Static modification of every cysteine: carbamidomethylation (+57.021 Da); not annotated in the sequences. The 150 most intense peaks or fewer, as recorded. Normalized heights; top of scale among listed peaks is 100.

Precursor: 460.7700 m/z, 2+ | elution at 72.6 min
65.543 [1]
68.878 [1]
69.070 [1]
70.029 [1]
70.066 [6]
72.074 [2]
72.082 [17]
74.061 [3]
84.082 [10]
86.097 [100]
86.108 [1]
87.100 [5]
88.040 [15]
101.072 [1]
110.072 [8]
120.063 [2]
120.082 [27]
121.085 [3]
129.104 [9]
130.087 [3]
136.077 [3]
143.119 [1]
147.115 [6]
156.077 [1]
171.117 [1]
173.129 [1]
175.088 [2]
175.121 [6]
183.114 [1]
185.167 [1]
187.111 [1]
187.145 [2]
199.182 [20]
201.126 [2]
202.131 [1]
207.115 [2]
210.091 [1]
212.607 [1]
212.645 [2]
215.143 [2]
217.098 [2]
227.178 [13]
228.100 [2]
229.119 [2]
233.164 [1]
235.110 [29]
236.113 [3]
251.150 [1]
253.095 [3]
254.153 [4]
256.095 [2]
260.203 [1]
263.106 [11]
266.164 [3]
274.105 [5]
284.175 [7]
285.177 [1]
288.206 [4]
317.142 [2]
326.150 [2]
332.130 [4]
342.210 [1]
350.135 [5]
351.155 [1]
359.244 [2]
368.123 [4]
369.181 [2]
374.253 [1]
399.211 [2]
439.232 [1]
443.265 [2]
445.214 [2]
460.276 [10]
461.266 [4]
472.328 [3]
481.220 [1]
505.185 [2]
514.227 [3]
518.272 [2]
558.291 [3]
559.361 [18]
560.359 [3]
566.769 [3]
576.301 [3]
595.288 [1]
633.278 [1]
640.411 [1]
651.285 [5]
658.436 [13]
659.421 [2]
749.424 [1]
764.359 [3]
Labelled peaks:
ion	m/z
y1	175.121
y2	288.206
y3	359.244
y4	472.328
y5	559.361
y6	658.436
b2	263.106
a1	88.040
a2	235.110
internal SL-CO	173.129
internal SL-H2O	183.114
internal VS	187.111
internal SL	201.126
V immonium	72.082
L/I immonium	86.097
F immonium	120.082
L/I immonium 13C	87.100
F immonium 13C	121.085
a2 13C	236.113
Peptide call: DFVSLALR [99%]
Mods: none; Calculated mass: 919.5127 Da; Mass error: +13.8 ppm; Matched intensity: 54%; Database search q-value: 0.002; Protein match: Agrin (AGRN, O00468); Taxon: Homo sapiens; Neutral mass: 919.525 Da; Termini: one end was not made by the enzyme

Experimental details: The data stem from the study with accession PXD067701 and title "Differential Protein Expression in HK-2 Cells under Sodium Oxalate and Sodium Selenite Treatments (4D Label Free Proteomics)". The sample material stems from Homo sapiens. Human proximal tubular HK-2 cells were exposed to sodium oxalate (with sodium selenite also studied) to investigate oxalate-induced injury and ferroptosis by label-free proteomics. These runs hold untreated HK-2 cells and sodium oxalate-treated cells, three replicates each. The digestion used trypsin. Acquisition details: instrument Q Exactive, fragmentation HCD.